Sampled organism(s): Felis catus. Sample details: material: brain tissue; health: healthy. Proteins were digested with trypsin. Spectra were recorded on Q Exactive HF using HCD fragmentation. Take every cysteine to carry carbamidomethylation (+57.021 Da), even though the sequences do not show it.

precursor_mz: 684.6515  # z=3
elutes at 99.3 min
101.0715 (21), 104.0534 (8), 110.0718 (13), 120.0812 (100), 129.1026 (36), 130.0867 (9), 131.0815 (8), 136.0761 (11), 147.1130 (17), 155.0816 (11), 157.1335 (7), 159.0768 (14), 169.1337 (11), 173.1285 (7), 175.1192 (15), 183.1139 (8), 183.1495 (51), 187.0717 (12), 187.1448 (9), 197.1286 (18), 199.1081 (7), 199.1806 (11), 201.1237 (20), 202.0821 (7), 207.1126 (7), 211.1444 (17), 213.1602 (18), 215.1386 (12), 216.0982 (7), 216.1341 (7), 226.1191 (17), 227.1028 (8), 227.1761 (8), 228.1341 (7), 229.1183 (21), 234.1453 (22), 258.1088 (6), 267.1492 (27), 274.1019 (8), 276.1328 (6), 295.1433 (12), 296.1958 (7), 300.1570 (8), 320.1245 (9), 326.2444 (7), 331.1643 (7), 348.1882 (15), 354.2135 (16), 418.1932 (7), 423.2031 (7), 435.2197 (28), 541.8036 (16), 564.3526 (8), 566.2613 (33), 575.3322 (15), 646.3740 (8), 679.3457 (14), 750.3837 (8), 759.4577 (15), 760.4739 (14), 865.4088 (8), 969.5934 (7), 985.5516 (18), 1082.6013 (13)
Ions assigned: 101.07 is immonium Q, 104.05 is immonium M, 120.08 is immonium F, 129.10 is y1-18, 130.09 is y1-17, 147.11 is y1, 216.13 is y2-18, 234.15 is y2, 258.11 is internal-ADA, 267.15 is a2, 274.10 is internal-SAD, 295.14 is b2, 300.16 is internal-DAI, 320.12 is internal-FGD, 331.16 is y3-17, 348.19 is y3, 418.19 is y4-17, 423.20 is b3, 435.22 is y4, 566.26 is y5, 679.35 is y6, 750.38 is y7, 865.41 is y8
Candidate peptides:
1. FFQSFGDLSSADAIMSNSK (almost certain, 99%)
PTMs: none
Error: +1.0 ppm
Share of listed intensity explained: 45%
Cleavages seen: 10 of 18
Residues whose order the peaks leave open: S4-A11